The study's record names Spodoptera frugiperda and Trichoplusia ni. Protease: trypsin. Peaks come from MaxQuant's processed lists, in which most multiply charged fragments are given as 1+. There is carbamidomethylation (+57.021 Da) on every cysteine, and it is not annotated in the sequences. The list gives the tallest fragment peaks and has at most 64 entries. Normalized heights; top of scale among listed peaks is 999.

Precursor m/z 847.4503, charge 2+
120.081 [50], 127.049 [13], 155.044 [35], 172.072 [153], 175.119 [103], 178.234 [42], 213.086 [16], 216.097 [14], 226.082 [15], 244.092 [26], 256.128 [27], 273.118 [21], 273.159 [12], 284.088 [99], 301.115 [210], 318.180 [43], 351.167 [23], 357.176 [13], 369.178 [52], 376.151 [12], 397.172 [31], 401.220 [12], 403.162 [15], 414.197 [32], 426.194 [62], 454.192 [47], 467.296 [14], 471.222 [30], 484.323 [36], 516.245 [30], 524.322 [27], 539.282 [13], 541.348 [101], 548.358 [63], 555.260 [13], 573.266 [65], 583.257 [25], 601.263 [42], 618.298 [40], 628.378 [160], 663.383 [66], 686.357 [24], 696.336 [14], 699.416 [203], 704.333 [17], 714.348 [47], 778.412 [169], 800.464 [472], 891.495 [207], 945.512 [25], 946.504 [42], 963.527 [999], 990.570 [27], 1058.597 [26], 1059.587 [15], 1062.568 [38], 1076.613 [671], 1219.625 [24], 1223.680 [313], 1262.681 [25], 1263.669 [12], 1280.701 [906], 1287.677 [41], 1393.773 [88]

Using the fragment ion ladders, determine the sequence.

The neutral mass of the precursor (m/z 847.4503, 2+) is 1692.886 Da.

From a start of water plus a proton (19.018), the y ions read from the C-terminal end:
y1 175.119: +156.101 = R
y? 484.323: +309.204 = an unresolved gap
y? 541.348: +57.025 = G
y? 628.378: +87.030 = S
y? 699.416: +71.038 = A
y? 800.464: +101.048 = T
y? 963.527: +163.063 = Y
y? 1076.613: +113.086 = L/I
y? 1223.680: +147.067 = F
y? 1280.701: +57.021 = G
y? 1393.773: +113.072 = L/I
The last y ion falls 300.12 short of MH+, which corresponds to tentatively H + Y, or N + W, order unknown

b-ion ladder, read starting at the N-terminus, from a single proton (1.007):
b2 172.072: +171.065 = tentatively G + N, order unknown
b3 301.115: +129.043 = E
b4 414.197: +113.082 = L/I
b5 471.222: +57.025 = G

From these steps alone: (171.065 Da)ELGFLYTASG(309.204 Da)R. I and L are not distinguished.

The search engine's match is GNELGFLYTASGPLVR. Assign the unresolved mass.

- GN: calculated 171.064, observed 171.065
- PLV: calculated 309.205, observed 309.204
Calculated mass 1692.884 Da; observed 1692.886 Da.

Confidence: 99%
Identified fragments: 120.081: immonium F, 155.044: b2-NH3, 172.072: b2, 175.119: y1, 216.097: internal-ASG, 226.082: internal-NE-H2O, 244.092: internal-NE, 273.118: a3, 284.088: b3-NH3, 301.115: b3, 318.180: internal-LGF, 357.176: internal-NEL, 397.172: b4-NH3, 414.197: b4, 454.192: b5-NH3, 467.296: y4-NH3, 471.222: b5, 484.323: y4, 524.322: y5-NH3, 541.348: y5, 601.263: b6-NH3, 628.378: y6, 699.416: y7, 714.348: b7-NH3, 800.464: y8, 945.512: y9-H2O, 946.504: y9-NH3, 963.527: y9, 1058.597: y10-H2O, 1059.587: y10-NH3, 1076.613: y10, 1223.680: y11, 1262.681: y12-H2O, 1263.669: y12-NH3, 1280.701: y12, 1393.773: y13